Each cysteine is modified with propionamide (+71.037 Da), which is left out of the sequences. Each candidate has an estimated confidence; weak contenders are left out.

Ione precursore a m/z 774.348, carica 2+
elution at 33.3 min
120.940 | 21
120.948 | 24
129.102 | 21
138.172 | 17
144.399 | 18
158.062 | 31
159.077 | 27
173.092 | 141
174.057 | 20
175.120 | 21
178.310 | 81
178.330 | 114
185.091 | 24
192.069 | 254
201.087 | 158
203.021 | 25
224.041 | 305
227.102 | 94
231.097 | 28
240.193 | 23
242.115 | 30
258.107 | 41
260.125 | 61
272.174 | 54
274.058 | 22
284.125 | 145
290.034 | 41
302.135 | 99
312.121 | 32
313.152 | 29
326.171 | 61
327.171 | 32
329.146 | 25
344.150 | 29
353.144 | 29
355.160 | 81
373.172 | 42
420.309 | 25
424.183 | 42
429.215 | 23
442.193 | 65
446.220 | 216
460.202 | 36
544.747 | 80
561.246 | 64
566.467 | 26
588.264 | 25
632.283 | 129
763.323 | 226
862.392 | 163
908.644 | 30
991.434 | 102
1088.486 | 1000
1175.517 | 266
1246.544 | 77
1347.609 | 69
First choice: AETASPEVMADCPR (confidence 99%)
Modifications: only the fixed ones | Chemical formula: C62H102N18O24S2 | Explained intensity: 71% | Bonds covered: 12 of 13 | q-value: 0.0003 | Order not fixed by the main ion series: A1-E2
Ions assigned:
120.940 | 21 ?
120.948 | 24 ?
129.102 | 21 ?
138.172 | 17 ?
144.399 | 18 ?
158.062 | 31 ?
159.077 | 27 internal-AS
173.092 | 141 a2
174.057 | 20 ?
175.120 | 21 y1
178.310 | 81 ?
178.330 | 114 ?
185.091 | 24 internal-SP
192.069 | 254 ?
201.087 | 158 b2
203.021 | 25 ?
224.041 | 305 ?
227.102 | 94 internal-PE
231.097 | 28 internal-ET
240.193 | 23 ?
242.115 | 30 internal-TAS-H2O
258.107 | 41 ?
260.125 | 61 internal-TAS
272.174 | 54 y2
274.058 | 22 ?
284.125 | 145 b3-H2O
290.034 | 41 ?
302.135 | 99 b3
312.121 | 32 ?
313.152 | 29 ?
326.171 | 61 internal-PEV
327.171 | 32 ?
329.146 | 25 ?
344.150 | 29 ?
353.144 | 29 ?
355.160 | 81 b4-H2O
373.172 | 42 b4
420.309 | 25 ?
424.183 | 42 ?
429.215 | 23 ?
442.193 | 65 b5-H2O
446.220 | 216 y3
460.202 | 36 b5
544.747 | 80 y9 2+
561.246 | 64 y4
566.467 | 26 ?
588.264 | 25 y10 2+
632.283 | 129 y5
763.323 | 226 y6
862.392 | 163 y7
908.644 | 30 ?
991.434 | 102 y8
1088.486 | 1000 y9
1175.517 | 266 y10
1246.544 | 77 ?
1347.609 | 69 y12

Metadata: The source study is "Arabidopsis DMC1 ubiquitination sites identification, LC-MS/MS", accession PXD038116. The sample: organism: Arabidopsis thaliana; material: recombinant DMC1 protein purified from Escherichia coli; treatment: in vitro ubiquitination assay. Enzymatic digestion was performed using trypsin. MS instrument: Orbitrap Fusion Lumos.